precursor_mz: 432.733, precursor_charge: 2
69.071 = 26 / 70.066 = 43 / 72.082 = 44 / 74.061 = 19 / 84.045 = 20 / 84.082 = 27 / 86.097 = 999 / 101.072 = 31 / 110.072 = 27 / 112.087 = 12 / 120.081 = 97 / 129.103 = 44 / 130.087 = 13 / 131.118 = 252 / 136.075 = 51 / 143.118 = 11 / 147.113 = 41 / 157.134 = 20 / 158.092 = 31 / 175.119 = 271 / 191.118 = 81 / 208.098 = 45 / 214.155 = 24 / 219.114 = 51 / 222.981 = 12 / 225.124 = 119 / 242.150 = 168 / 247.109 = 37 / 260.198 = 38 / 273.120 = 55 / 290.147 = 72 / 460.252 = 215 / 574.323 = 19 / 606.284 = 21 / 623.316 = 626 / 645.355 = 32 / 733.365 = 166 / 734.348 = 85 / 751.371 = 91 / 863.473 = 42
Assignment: IQYGIDR [0.98]
Elemental formula: C38H61N11O12
Monoisotopic mass: 863.4501 Da
Matched intensity: 75%
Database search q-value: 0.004
From protein: Glutathione S-transferase (SMACR_04477, A0A8S9A1Q6)
Residues: 134-140
Organism: Sordaria macrospora
Measured neutral mass: 863.451 Da
Order not fixed by the main ion series: G4-I5
Peak labels: y1 at 175.119, y2 at 290.147, y4 at 460.252, y5 at 623.316, y6 at 751.371, b2 at 242.150, y1-NH3 at 158.092, y2-NH3 at 273.120, y5-NH3 at 606.284, y6-H2O at 733.365, y6-NH3 at 734.348, b2-NH3 at 225.124, a2 at 214.155, immonium Q-NH3 at 84.045, immonium L/I at 86.097, immonium Q at 101.072, immonium R-NH3 at 112.087, immonium Y at 136.075

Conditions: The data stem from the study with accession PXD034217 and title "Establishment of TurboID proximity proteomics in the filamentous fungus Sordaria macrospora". The sample was sourced from Sordaria macrospora. The sample: material: mycelium; medium: Sordaria Westergaard's medium with 50 nM biotin and 40 mg/L arginine; time: 4 days growth; treatment: biotin boost 10 µM, 30 min; extract: biotin affinity purification (Strep-Tactin). The proteins were cleaved with trypsin. These spectra were measured on Q Exactive HF. Note that fragments of known charge are reported as if singly charged.